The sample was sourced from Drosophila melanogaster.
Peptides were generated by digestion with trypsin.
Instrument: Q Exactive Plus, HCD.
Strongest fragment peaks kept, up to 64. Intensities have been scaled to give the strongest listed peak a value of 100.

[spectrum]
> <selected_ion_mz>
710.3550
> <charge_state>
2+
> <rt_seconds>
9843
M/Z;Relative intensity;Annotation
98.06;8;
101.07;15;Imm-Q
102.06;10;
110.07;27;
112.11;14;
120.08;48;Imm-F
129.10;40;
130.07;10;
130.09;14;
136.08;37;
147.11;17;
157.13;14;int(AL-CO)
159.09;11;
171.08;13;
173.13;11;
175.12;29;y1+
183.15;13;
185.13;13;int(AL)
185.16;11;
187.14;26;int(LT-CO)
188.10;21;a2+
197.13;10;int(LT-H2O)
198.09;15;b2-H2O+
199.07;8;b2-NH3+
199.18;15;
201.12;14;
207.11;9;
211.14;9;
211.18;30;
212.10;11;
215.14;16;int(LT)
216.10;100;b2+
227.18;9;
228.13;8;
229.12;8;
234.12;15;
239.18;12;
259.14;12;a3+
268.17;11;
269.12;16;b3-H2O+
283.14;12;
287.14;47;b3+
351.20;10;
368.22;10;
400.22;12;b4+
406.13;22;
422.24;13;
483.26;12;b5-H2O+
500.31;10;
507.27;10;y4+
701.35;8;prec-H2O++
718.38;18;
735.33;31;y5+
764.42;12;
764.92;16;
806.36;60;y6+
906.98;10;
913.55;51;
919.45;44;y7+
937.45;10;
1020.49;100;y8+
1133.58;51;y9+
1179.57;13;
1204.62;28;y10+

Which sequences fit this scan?
NTALTLAC[+125.0477]FQGR
Estimated confidence: confident, 99%